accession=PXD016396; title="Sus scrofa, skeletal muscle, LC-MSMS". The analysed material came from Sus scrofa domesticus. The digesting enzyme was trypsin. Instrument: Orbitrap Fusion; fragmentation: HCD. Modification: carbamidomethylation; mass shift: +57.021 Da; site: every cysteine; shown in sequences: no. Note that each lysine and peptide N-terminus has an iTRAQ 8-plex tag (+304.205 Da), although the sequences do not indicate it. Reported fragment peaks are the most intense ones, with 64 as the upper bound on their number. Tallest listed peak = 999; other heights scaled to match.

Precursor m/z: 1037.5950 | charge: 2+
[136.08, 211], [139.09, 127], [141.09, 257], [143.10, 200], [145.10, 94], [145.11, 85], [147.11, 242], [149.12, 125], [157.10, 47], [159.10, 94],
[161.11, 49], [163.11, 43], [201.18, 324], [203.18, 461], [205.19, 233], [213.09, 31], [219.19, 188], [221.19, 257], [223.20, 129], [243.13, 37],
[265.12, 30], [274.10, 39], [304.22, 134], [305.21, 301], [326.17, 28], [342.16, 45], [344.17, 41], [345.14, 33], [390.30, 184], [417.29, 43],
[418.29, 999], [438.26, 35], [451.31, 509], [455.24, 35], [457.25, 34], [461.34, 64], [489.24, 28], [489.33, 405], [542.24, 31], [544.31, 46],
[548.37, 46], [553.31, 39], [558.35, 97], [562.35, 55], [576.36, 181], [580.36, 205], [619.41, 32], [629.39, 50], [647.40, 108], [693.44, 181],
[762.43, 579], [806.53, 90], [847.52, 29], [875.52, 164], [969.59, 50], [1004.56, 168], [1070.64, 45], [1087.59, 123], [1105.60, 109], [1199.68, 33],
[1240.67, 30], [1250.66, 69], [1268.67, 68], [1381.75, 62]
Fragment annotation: 136.08: Y immonium | 243.13: IE internal | 265.12: TY internal | 274.10: SAD internal | 345.14: ASAD internal | 390.30: a1+ | 418.29: b1+ | 451.31: y1+ | 461.34: a2+ | 489.33: b2+ | 548.37: a3+ | 558.35: b3-H2O+ | 562.35: y2-H2O+ | 576.36: b3+ | 580.36: y2+ | 619.41: a4+ | 629.39: b4-H2O+ | 647.40: b4+ | 693.44: y3+ | 762.43: b5+ | 806.53: y4+ | 847.52: a6+ | 875.52: b6+ | 969.59: y5+ | 1004.56: b7+ | 1070.64: y6+ | 1087.59: b8-H2O+ | 1105.60: b8+ | 1199.68: y7+ | 1240.67: a9+ | 1250.66: b9-H2O+ | 1268.67: b9+ | 1381.75: b10+
Best match: LASADIETYLLEK, 0.99
Chemical formula: C80[13C]14H156N20[15N]2O29
Monoisotopic mass: 2073.1819 Da
Error: -3.1 ppm
Bonds covered: 12 of 12
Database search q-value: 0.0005
Observed mass: 2073.175 Da
Residues whose order the peaks leave open: none